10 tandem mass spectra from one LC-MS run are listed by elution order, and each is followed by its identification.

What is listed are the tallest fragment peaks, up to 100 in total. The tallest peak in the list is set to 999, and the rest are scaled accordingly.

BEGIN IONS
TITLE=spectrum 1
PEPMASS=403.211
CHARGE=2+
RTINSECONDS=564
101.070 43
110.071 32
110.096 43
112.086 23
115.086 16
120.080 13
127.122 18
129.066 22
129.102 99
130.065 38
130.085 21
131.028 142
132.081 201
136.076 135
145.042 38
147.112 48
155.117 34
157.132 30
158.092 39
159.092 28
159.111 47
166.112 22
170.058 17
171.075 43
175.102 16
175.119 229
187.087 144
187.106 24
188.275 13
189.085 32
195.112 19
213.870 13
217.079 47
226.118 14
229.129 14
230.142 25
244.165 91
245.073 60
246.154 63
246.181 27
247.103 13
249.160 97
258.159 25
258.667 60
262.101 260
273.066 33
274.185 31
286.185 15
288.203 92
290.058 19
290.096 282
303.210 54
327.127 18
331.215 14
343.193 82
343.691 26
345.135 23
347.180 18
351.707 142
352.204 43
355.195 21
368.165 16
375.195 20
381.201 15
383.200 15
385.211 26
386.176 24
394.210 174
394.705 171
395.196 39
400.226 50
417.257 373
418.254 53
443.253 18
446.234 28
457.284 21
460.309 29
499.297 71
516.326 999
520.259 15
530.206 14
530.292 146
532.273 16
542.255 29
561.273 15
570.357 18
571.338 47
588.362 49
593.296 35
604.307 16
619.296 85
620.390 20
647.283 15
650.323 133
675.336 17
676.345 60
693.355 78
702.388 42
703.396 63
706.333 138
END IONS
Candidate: VSSEDIR
Assignment confidence: good
Close rivals: nothing close
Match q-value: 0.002
Fragment ions: 112.09: R-17 immonium, 158.09: y1-17, 159.11: a2, 175.12: y1, 187.11: b2, 288.20: y2, 532.27: y4, 619.30: y5, 706.33: y6

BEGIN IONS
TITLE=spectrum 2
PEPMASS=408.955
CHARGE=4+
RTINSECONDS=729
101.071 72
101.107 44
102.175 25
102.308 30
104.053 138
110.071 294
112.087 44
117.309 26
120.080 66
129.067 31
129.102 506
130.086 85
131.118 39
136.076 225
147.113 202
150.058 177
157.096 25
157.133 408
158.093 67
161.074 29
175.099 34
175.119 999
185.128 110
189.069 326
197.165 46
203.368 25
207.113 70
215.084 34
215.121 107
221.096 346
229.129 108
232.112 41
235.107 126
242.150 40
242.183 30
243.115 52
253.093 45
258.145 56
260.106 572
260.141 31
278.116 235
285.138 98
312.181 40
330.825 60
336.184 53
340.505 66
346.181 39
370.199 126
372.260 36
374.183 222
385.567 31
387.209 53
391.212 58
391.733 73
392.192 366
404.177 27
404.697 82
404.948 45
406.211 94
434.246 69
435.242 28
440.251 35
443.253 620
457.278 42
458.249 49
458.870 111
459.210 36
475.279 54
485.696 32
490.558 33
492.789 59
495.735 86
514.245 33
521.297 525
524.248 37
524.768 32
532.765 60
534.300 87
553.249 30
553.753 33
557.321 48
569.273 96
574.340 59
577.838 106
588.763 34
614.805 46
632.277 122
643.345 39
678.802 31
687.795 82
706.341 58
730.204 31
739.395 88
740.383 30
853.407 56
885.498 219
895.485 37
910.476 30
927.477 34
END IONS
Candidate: KLQSADHFHYMQK
Assignment confidence: firm
Close rivals: nothing close
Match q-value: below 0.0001
Fragment ions: 101.07: Q immonium, 101.11: a1, 104.05: M immonium, 110.07: H immonium, 120.08: F immonium, 129.10: y1-18, 130.09: y1-17, 136.08: Y immonium, 147.11: y1, 242.18: b2, 258.15: y2-17, 285.14: y4^2, 330.83: y7^3, 404.70: parent-17^4, 404.95: parent-17^4 13C, 406.21: y3, 440.25: b4-17, 457.28: b4, 495.74: y7^2, 524.25: b9-17^2, 532.77: b9^2, 553.25: y8^2, 553.75: y8^2 13C, 569.27: y4, 588.76: y9^2, 632.28: y10^2, 643.35: b6, 687.80: y11-17^2, 706.34: y5, 853.41: y6, 927.48: b8

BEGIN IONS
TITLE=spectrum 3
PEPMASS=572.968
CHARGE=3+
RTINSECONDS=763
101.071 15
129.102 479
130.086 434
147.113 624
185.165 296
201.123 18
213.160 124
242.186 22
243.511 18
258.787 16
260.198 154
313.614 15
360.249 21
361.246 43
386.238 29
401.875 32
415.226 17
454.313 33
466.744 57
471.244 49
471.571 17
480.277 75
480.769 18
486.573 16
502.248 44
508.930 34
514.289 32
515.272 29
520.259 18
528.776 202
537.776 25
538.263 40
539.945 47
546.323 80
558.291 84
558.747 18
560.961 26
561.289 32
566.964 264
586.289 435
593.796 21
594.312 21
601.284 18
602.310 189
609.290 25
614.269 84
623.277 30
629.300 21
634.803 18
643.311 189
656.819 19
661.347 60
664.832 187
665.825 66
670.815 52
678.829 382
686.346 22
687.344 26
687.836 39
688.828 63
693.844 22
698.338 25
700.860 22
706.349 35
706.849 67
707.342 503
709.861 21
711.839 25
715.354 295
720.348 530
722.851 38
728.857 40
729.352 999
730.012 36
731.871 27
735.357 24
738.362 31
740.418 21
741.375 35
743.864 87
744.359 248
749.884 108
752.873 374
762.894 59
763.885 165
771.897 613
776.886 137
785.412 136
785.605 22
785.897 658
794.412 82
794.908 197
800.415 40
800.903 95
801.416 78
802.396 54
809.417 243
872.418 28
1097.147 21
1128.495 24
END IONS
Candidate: VLSVDRDRDDNATLK
Assignment confidence: firm
Close rivals: nothing close
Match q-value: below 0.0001
Fragment ions: 129.10: y1-18, 130.09: y1-17, 147.11: y1, 185.17: a2, 201.12: internal-LS, 213.16: b2, 242.19: y2-18, 260.20: y2, 361.25: y3, 466.74: y8^2, 502.25: y13^3, 514.29: b5, 520.26: b9-17^2, 528.78: b9^2, 539.95: y14^3, 546.32: y5, 566.96: parent-18^3, 586.29: b10^2, 593.80: y10-17^2, 602.31: y10^2, 634.80: b11-17^2, 643.31: b11^2, 661.35: y6, 678.83: b12^2, 720.35: b13-18^2, 729.35: b13^2, 743.86: y13-18^2, 744.36: y13-17^2, 752.87: y13^2, 776.89: b14-18^2, 785.41: b7, 785.90: b14^2, 800.42: y14-18^2, 800.90: y14-17^2, 809.42: y14^2

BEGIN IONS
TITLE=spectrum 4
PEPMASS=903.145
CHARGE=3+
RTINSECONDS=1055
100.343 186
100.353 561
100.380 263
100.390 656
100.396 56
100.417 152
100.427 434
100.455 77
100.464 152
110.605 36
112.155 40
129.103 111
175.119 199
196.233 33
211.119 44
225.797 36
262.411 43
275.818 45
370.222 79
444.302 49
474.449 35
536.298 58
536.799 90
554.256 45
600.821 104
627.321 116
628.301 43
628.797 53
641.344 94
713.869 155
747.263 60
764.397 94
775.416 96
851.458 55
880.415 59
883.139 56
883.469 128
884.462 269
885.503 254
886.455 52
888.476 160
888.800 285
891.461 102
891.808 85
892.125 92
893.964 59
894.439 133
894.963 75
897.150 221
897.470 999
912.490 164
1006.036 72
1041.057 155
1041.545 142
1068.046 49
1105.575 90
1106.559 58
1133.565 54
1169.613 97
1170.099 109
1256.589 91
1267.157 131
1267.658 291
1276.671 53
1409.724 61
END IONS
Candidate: AAARQEASVPAKTPEELQQEELRR
Assignment confidence: good
Close rivals: nothing close
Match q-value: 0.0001
Fragment ions: 175.12: y1, 370.22: b4, 444.30: y3, 536.30: y8^2, 600.82: y9^2, 627.32: b6, 641.34: b13^2, 713.87: y11^2, 764.40: y12^2, 884.46: b9, 897.15: parent-18^3, 897.47: parent-17^3, 912.49: y15^2, 1041.06: y18^2, 1068.05: b20^2, 1105.58: y19^2, 1169.61: y20^2, 1267.16: b23^2, 1267.66: b23^2 13C, 1409.72: y11-17

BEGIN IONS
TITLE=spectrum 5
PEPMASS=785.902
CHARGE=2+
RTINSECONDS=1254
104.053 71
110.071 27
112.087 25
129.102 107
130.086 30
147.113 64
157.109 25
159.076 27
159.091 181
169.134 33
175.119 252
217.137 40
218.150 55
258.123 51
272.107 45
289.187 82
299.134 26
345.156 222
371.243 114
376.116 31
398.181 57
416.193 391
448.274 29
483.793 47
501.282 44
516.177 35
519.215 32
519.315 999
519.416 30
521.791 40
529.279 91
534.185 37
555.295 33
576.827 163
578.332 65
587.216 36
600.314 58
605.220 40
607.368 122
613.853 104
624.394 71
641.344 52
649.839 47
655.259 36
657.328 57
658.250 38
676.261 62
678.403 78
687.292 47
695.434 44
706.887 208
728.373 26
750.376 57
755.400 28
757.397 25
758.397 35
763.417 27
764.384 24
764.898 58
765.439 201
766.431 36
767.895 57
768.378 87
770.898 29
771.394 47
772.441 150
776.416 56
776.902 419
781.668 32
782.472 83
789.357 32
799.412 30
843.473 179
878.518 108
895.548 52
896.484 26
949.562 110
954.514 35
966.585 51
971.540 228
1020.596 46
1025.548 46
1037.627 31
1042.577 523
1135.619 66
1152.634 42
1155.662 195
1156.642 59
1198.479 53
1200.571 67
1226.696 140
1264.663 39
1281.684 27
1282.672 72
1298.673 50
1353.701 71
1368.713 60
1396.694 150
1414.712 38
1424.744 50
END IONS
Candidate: ASMEDAALSAPRPVR
Assignment confidence: firm
Close rivals: nothing close
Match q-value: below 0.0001
Fragment ions: 104.05: M immonium, 112.09: R-17 immonium, 157.11: y1-18, 159.08: b2, 175.12: y1, 272.11: b3-18, 371.24: y3, 376.12: internal-MED, 448.27: y8^2, 483.79: y9^2, 516.18: b5-18, 519.32: y10^2, 534.19: b5, 576.83: y11^2, 587.22: b6-18, 605.22: b6, 607.37: y5-17, 624.39: y5, 641.34: y12^2, 658.25: b7-18, 676.26: b7, 678.40: y6-17, 695.43: y6, 750.38: y14^2, 765.44: y7-17, 776.90: parent-18^2, 782.47: y7, 789.36: b8, 878.52: y8-17, 895.55: y8, 949.56: y9-17, 966.59: y9, 1020.60: y10-17, 1037.63: y10, 1135.62: y11-17, 1152.63: y11, 1200.57: b12, 1264.66: y12-17, 1281.68: y12, 1396.69: b14

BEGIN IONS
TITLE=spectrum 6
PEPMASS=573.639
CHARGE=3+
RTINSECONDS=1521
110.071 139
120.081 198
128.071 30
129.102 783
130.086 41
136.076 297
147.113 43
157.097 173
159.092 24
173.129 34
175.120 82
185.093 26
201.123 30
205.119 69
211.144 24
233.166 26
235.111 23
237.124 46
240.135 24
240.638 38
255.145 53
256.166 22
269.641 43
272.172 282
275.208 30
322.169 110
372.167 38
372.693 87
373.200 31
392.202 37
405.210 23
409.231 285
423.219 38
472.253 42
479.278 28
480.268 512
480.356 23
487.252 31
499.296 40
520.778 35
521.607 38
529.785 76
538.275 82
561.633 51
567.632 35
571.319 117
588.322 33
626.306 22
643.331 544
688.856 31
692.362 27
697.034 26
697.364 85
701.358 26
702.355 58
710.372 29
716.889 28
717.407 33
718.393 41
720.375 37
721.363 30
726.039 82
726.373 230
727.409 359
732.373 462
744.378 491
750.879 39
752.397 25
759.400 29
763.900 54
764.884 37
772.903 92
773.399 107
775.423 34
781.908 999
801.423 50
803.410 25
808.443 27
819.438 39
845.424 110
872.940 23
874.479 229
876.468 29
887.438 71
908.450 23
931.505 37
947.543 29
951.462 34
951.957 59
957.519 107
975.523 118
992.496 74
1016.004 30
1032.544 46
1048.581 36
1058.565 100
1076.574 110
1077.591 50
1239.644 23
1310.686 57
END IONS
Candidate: GVVSRIDFTTYAHPR
Assignment confidence: firm
Close rivals: nothing close
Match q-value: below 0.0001
Fragment ions: 110.07: H immonium, 120.08: F immonium, 129.10: a2, 136.08: Y immonium, 157.10: b2, 175.12: y1, 205.12: y3^2, 240.64: y4^2, 255.15: y2-17, 256.17: b3, 272.17: y2, 322.17: y5^2, 372.17: internal-YAH, 372.69: y6^2, 392.20: y3-17, 409.23: y3, 423.22: y7^2, 472.25: internal-SRID, 480.27: y4, 499.30: b5, 521.61: y13^3, 529.79: b10-18^2, 567.63: parent-18^3, 626.31: y5-17, 643.33: y5, 688.86: y11^2, 726.37: y6-18, 727.41: b7, 732.37: y12^2, 744.38: y6, 772.90: b14^2, 773.40: y13-17^2, 781.91: y13^2, 845.42: y7, 874.48: b8, 957.52: b9-18, 975.52: b9, 992.50: y8, 1048.58: a10, 1058.57: b10-18, 1076.57: b10, 1239.64: b11, 1310.69: b12

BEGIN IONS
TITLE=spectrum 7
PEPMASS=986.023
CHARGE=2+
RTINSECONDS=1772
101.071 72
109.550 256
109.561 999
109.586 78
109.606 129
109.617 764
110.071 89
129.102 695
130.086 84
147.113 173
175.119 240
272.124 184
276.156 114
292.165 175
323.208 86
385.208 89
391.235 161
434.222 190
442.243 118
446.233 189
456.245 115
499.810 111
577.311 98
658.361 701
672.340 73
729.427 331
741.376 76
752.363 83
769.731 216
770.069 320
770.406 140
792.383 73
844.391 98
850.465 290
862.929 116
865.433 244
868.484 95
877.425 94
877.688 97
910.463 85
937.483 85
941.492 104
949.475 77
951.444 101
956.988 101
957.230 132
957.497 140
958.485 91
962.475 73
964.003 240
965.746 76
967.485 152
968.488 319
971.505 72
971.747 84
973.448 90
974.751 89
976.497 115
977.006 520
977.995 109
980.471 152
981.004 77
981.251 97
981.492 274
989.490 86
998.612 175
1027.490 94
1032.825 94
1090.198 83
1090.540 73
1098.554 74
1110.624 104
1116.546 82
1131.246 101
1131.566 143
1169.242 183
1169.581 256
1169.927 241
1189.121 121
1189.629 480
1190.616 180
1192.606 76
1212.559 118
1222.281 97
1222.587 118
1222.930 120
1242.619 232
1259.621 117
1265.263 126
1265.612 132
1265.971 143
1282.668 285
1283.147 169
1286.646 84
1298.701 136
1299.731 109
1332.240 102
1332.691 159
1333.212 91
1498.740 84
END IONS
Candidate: AAELAAEGMELRPITVSGR
Assignment confidence: good
Close rivals: nothing close
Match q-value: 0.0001
Fragment ions: 175.12: y1, 272.12: b3, 385.21: b4, 456.25: b5, 499.81: y9^2, 658.36: y12^2, 729.43: y7, 844.39: b9, 850.47: y16^2, 941.49: y18-18^2, 977.01: parent-18^2, 998.61: y9, 1110.62: y10-17, 1242.62: b12, 1298.70: y12-17

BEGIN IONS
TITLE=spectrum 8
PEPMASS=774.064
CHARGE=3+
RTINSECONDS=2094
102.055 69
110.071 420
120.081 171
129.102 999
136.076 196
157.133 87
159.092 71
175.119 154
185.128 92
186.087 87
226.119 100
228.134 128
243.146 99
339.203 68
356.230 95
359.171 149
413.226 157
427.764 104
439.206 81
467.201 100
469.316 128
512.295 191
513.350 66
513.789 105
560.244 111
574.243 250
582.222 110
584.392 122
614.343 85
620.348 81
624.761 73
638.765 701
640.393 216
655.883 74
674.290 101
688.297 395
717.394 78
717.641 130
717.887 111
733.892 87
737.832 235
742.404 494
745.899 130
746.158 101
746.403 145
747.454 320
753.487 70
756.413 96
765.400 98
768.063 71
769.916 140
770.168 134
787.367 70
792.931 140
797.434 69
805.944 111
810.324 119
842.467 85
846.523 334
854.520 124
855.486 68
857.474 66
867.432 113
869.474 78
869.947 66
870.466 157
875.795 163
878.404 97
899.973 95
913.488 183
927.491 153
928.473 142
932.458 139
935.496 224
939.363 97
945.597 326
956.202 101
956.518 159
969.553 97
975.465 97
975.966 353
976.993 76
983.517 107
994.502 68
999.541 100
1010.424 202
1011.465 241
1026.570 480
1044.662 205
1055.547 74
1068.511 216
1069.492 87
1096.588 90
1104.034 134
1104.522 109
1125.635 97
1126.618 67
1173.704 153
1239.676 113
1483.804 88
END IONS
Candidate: (-17.03)-QFAHDLDEAHEVVVYAKLPR
Assignment confidence: firm
Close rivals: nothing close
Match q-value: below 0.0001
Fragment ions: 102.06: E immonium, 110.07: H immonium, 120.08: F immonium, 136.08: Y immonium, 175.12: y1, 439.21: a4, 467.20: b4, 513.35: y4, 574.24: b10^2, 582.22: b5, 584.39: y5, 638.77: b11^2, 655.88: y11^2, 688.30: b12^2, 737.83: b13^2, 747.45: y6, 768.06: parent-18^3, 787.37: b14^2, 846.52: y7, 927.49: y16^2, 945.60: y8, 1010.42: b9, 1044.66: y9, 1173.70: y10

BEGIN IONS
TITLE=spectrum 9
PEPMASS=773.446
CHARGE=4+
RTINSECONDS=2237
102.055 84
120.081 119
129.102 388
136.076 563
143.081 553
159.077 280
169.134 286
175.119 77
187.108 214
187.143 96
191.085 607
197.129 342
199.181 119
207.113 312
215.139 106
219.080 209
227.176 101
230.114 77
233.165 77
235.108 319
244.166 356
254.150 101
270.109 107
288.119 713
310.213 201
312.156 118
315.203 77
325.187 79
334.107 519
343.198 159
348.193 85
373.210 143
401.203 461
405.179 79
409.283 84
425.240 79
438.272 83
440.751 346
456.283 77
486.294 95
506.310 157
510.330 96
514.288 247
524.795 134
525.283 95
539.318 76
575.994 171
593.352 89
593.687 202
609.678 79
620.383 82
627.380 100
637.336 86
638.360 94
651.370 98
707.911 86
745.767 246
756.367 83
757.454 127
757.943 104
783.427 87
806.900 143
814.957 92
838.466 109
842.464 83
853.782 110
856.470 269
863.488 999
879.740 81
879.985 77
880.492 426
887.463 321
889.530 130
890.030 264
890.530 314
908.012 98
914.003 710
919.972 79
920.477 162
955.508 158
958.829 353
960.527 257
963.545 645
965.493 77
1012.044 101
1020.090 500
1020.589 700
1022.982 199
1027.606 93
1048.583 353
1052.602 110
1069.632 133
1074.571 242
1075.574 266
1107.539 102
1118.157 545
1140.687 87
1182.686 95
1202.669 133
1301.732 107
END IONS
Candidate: TGEIILTGAPVIVTPDVIVKNPNKDAFIR
Assignment confidence: firm
Close rivals: nothing close
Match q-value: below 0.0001
Fragment ions: 102.06: E immonium, 120.08: F immonium, 159.08: b2, 175.12: y1, 230.11: internal-TGA, 270.11: b3-18, 288.12: b3, 310.21: internal-PVI, 312.16: internal-PDV, 325.19: internal-GAPV, 343.20: internal-LTGA, 373.21: a4, 401.20: b4, 409.28: internal-PVIV, 425.24: internal-PDVI, 486.29: a5, 506.31: y4, 510.33: internal-PVIVT, 514.29: b5, 575.99: y15^3, 609.68: y16^3, 651.37: y11^2, 707.91: y12^2, 745.77: y20^3, 757.45: y13^2, 814.96: y14^2, 838.47: b9-18, 856.47: b9, 914.00: y16^2, 960.53: y8, 963.55: y17^2, 1020.09: y18^2, 1020.59: y18^2 13C, 1052.60: b11, 1069.63: y19^2, 1074.57: y9, 1075.57: y9 13C, 1118.16: y20^2, 1202.67: y10, 1301.73: y11

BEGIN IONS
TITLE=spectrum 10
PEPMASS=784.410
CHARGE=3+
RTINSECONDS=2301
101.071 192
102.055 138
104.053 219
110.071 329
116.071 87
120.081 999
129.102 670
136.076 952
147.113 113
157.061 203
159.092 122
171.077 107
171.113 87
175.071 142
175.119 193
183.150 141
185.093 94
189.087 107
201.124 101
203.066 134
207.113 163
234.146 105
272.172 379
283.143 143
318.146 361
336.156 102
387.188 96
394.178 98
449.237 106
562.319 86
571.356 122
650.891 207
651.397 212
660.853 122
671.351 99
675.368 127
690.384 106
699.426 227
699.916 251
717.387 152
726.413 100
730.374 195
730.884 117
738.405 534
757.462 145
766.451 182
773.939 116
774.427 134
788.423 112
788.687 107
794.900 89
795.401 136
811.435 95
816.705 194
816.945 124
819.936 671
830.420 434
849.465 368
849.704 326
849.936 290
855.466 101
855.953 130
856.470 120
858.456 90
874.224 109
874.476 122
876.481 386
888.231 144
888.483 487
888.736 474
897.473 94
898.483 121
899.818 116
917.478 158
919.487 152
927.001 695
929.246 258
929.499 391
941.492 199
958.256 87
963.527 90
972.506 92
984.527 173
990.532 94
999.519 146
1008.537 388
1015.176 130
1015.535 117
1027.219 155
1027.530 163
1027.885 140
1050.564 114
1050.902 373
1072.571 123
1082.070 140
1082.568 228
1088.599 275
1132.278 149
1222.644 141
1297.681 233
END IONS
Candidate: STFYTIYPRPPYGVFLNTSK
Assignment confidence: firm
Close rivals: nothing close
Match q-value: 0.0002
Fragment ions: 120.08: F immonium, 129.10: y1-18, 136.08: Y immonium, 147.11: y1, 159.09: y3-18^2, 171.08: b2-18, 189.09: b2, 234.15: y2, 318.15: b3-18, 336.16: b3, 449.24: y4, 562.32: y5, 738.41: y13^2, 819.94: y14^2, 876.48: y15^2, 927.00: y16^2, 1008.54: y17^2, 1082.07: y18^2, 1082.57: y18^2 13C, 1222.64: y11

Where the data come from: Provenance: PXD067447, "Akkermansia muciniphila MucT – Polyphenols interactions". The specimen is from Akkermansia muciniphila ATCC BAA-835. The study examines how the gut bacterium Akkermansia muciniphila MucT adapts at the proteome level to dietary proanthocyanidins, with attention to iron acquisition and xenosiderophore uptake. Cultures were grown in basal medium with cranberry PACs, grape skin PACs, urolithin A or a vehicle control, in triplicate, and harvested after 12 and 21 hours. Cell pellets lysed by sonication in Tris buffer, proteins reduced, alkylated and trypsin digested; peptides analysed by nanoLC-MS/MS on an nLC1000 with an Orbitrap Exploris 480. Recorded for this sample: strain: MucT (ATCC BAA-835); material: cells; medium: basal medium; treatment: vehicle control; time: 12 h. The enzyme used for digestion was trypsin. Spectra were recorded on Orbitrap Exploris 480 using HCD fragmentation.